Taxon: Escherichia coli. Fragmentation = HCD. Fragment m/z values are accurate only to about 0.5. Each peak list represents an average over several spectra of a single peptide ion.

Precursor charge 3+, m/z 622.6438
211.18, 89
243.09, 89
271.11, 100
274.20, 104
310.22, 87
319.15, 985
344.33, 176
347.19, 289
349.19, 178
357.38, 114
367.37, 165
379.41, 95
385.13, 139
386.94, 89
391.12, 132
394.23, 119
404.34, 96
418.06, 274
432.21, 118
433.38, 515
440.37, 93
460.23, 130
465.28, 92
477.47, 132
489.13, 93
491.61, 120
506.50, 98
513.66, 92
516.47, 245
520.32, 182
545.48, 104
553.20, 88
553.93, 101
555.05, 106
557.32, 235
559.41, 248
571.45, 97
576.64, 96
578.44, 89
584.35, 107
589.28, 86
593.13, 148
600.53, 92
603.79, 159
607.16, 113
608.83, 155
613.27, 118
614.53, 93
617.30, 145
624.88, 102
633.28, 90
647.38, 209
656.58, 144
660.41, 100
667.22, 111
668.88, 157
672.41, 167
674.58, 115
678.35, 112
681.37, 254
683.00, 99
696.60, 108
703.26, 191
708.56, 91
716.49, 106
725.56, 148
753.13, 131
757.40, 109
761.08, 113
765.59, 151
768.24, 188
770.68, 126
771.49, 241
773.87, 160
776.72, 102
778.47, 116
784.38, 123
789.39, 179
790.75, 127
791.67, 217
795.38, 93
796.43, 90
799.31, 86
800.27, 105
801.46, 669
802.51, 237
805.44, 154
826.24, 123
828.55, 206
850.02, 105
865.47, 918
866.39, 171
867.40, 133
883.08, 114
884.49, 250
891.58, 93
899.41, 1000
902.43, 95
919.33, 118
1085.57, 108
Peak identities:
ion	m/z
y2+	274.20
y4+	520.32
y7+	865.47
y7++	433.38
b3+	347.19
b4+	460.23
b5+	559.41
b6+	660.41
b7+	789.39
b8+	902.43
b11++	600.53
a3+	319.15
y7+ iso1	866.39
Best hit: M(+15.99)AQLVTELVPTM(+15.99)DMVR - 0.90; or M(+15.99)AQLVTELVPTMDM(+15.99)VR - 0.10
Localization is not certain.
Modifications: oxidation on M1 and oxidation on M12 | Formula: C78H136N20O26S3 | Theoretical neutral mass: 1864.9097 Da | Cleavages seen: 10 of 15 | Source protein: Glutamate-1-semialdehyde 2,1-aminomutase (hemL, P23893) | Protein positions: 95-110 | Species: Escherichia coli | Residues whose order the peaks leave open: M1-Q3, P10-T11, D13-M14, V15-R16